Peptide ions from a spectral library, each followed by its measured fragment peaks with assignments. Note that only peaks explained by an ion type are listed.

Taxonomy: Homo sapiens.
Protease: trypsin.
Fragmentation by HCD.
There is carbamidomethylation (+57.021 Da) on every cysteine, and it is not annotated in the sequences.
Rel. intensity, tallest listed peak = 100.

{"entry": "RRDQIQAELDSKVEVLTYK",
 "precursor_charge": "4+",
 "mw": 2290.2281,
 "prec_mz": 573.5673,
 "ions": {"613.321": [100, "b10(2+)"],"129.103": [30, "y1-18"],"533.814": [25, "y9(2+)"],"752.421": [22, "y6"],"656.836": [19, "b11(2+)"],"499.265": [18, "b8(2+)"],"851.493": [18, "y7"],"720.883": [16, "b12(2+)"],"514.284": [10, "b13(3+) 13C"],"647.825": [10, "b11-18(2+)"],"569.314": [9, "p-17(4+)"],"513.947": [8, "b13(3+)"],"147.114": [8, "y1"],"310.177": [8, "y2"],"411.228": [8, "y3"],"623.382": [8, "y5"],"555.810": [7, "b9(2+)"],"136.076": [7, "immonium Y"],"216.136": [7, "internal-SK"],"569.562": [7, "p-17(4+) 13C"],"214.623": [6, "b3(2+)"],"130.087": [5, "y1-17"],"524.311": [5, "y4"],"229.120": [5, "internal-LD"],"604.809": [4, "b10-17(2+)"],"556.963": [4, "b14(3+)"],"399.224": [4, "b6(2+)"],"434.743": [4, "b7(2+)"],"652.357": [3, "b5-17"],"539.270": [2, "b4-17"],"201.124": [2, "internal-LD-28"],"734.406": [2, "y6-18"],"490.299": [2, "y8(2+)"],"604.319": [2, "b10-18(2+)"],"569.061": [2, "p-18(4+)"],"328.188": [1, "internal-VEV"],"712.382": [1, "y12(2+)"]}}
Confidence: 99%

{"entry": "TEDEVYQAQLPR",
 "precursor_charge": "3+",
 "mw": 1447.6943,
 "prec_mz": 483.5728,
 "ions": {"136.076": [100, "immonium Y"],"584.354": [89, "y5"],"513.316": [43, "y4"],"272.173": [40, "y2"],"385.257": [30, "y3"],"245.077": [30, "internal-ED"],"695.387": [28, "y6-17"],"255.146": [27, "y2-17"],"175.119": [25, "y1"],"712.410": [20, "y6"],"475.168": [19, "b4"],"574.237": [19, "b5"],"344.146": [18, "internal-DEV"],"231.098": [18, "b2"],"346.125": [16, "b3"],"203.103": [15, "a2"],"496.291": [14, "y4-17"],"556.227": [13, "b5-18"],"495.307": [11, "y4-18"],"292.130": [10, "internal-YQ"],"200.103": [9, "internal-QA"],"457.157": [9, "b4-18"],"546.244": [9, "a5"],"217.082": [8, "internal-ED-28"],"328.116": [7, "b3-18"],"875.477": [7, "y7"],"368.232": [6, "y3-17"],"227.068": [5, "internal-ED-18"],"213.088": [5, "b2-18"],"158.093": [5, "y1-17"],"201.124": [5, "internal-EV-28"],"719.292": [4, "b6-18"],"229.119": [4, "internal-EV"],"737.303": [3, "b6"]}}
Confidence: 99%

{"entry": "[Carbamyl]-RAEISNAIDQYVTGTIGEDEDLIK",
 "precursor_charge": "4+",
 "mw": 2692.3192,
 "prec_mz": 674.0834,
 "ions": {"918.437": [100, "y8"],"785.386": [91, "b7"],"714.348": [64, "b6"],"244.091": [42, "internal-DQ"],"407.154": [33, "internal-DQY"],"513.273": [28, "b4"],"732.372": [27, "y6"],"136.075": [24, "immonium Y"],"1290.626": [24, "y12"],"393.196": [23, "b7(2+)"],"898.471": [22, "b8"],"757.393": [22, "a7"],"1141.554": [20, "b10"],"400.189": [19, "b3"],"1031.516": [19, "y9"],"652.809": [19, "b11(2+)"],"617.344": [18, "y5"],"861.420": [18, "y7"],"600.307": [16, "b5"],"1013.492": [15, "b9"],"1304.625": [14, "b11"],"1189.590": [14, "y11"],"1272.625": [13, "y12-18"],"582.297": [13, "b5-18"],"147.112": [11, "y1"],"449.737": [11, "b8(2+)"],"159.076": [10, "internal-TG"],"697.329": [9, "b6-17"],"373.278": [9, "y3"],"348.677": [9, "b6-18(2+)"],"229.117": [8, "internal-ID"],"360.102": [5, "internal-DED"],"357.177": [5, "internal-IDQ"],"768.358": [5, "b7-17"],"129.102": [5, "y1-18"]}}
Confidence: 99%

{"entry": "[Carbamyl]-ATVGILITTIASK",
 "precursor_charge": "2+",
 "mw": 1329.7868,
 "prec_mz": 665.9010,
 "ions": {"1016.635": [100, "y10"],"372.187": [90, "b4"],"846.528": [75, "y8"],"733.445": [59, "y7"],"620.360": [50, "y6"],"216.098": [49, "b2"],"297.156": [45, "b3-18"],"198.087": [42, "b2-18"],"485.271": [31, "b5"],"315.166": [29, "b3"],"959.616": [20, "y9"],"305.183": [19, "y3"],"519.316": [18, "y5"],"234.144": [16, "y2"],"418.266": [15, "y4"],"354.176": [14, "b4-18"],"287.173": [13, "a3"],"598.358": [12, "b6"],"258.145": [10, "internal-TVG"],"173.129": [10, "internal-TV-28"],"1115.689": [9, "y11"],"129.102": [8, "y1-18"],"284.197": [7, "internal-GIL"],"147.113": [7, "y1"],"188.103": [6, "a2"],"201.124": [6, "internal-TV"],"467.256": [4, "b5-18"],"429.269": [3, "internal-LITT"],"397.279": [3, "internal-GILI"]}}
Confidence: 99%